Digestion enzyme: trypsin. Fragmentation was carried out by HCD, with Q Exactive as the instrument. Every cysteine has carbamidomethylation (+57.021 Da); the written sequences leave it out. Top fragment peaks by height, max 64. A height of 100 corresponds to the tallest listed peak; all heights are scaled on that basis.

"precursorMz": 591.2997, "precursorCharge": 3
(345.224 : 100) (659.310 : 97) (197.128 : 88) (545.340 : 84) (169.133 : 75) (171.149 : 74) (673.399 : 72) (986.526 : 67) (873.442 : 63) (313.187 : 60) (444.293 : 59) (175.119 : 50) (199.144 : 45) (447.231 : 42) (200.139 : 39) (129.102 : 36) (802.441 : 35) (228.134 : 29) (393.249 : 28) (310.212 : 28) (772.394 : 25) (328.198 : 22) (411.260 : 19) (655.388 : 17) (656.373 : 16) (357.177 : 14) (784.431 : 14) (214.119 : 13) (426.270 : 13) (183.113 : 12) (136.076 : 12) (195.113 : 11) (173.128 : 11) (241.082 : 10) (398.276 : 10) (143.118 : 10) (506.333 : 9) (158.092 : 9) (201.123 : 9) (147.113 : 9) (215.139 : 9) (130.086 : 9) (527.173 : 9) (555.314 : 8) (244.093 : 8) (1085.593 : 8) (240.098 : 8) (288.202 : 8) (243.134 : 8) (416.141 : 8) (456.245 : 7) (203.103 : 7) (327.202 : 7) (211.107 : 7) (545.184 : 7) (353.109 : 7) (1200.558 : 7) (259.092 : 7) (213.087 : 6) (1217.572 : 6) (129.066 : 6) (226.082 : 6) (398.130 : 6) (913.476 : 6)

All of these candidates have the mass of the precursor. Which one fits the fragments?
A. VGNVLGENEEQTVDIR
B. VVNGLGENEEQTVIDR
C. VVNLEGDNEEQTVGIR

C.

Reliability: 99%
Peak identities: 175.119 [y1]; 288.202 [y2]; 345.224 [y3]; 444.293 [y4]; 545.340 [y5]; 673.399 [y6]; 802.441 [y7]; 1217.572 [y11]; 199.144 [b2]; 313.187 [b3]; 426.270 [b4]; 555.314 [b5]; 158.092 [y1-NH3]; 328.198 [y3-NH3]; 655.388 [y6-H2O]; 656.373 [y6-NH3]; 784.431 [y7-H2O]; 913.476 [y8-H2O]; 1200.558 [y11-NH3]; 171.149 [a2]; 398.276 [a4]; 173.128 [int(TV-CO)]; 183.113 [int(TV-H2O)]; 200.139 [int(NL-CO)]; 201.123 [int(TV)]; 214.119 [int(VN)]; 215.139 [int(LE-CO)]; 226.082 [int(NE-H2O)]; 228.134 [int(NL)]; 241.082 [int(EE-H2O)]; 243.134 [int(LE)]; 244.093 [int(NE)]; 259.092 [int(EE)]; 327.202 [int(VNL)]; 357.177 [int(NLE)]; 416.141 [int(EGDN)]; 456.245 [int(VNLE)]